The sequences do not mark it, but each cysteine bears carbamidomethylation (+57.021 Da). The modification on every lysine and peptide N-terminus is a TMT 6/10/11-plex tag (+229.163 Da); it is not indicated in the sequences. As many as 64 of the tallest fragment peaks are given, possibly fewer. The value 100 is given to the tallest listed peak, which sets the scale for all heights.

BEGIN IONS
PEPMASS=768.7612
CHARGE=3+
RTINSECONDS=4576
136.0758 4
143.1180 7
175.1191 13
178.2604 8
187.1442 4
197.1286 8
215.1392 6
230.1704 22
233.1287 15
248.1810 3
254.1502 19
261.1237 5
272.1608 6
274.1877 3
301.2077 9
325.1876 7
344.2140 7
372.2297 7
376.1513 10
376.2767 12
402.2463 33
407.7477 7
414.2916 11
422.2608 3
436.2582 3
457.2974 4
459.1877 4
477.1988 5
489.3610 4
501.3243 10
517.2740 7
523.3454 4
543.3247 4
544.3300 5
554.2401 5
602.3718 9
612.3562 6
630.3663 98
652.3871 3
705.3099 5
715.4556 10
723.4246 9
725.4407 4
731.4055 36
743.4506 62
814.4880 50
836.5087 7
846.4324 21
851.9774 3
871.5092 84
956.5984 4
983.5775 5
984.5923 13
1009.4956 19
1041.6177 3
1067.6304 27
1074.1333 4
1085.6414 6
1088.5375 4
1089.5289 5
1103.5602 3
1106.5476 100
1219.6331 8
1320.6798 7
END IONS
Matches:
1. ALSEIAGLTLPYDTLDQVR | 65%
2. ALSEIAGLTLPYDLTDQVR | 35%
The order of two neighbouring residues is in doubt.
Measured neutral mass: 2303.262 Da
Fragment matches for the leading candidate:
imm(Y): 136.08
y1: 175.12
internal LT-CO: 187.14
internal LT-H2O: 197.13
internal LT: 215.14
intact tag: 230.17
internal PY-CO: 233.13
internal GLT-H2O: 254.15
internal PY: 261.12
internal GLT: 272.16
y2: 274.19
b1: 301.21
internal PYD: 376.15
y3: 402.25
b2: 414.29
internal PYDT: 477.20
b3: 501.32
y4: 517.27
a4: 602.37
b4-H2O: 612.36
b4: 630.37
internal PYDTLD: 705.31
a5: 715.46
b5-H2O: 725.44
y6: 731.41
b5: 743.45
b6: 814.49
y7: 846.43
b7: 871.51
a8: 956.60
b8: 984.59
y8: 1009.50
b9-H2O: 1067.63
b9: 1085.64
y9-H2O: 1088.54
y9-NH3: 1089.53
y9: 1106.55
y10: 1219.63
y11: 1320.68

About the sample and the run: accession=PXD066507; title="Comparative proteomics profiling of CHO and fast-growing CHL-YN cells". Taxon: Cricetulus griseus. Protease used: trypsin. Acquisition: HCD on Orbitrap Fusion Lumos.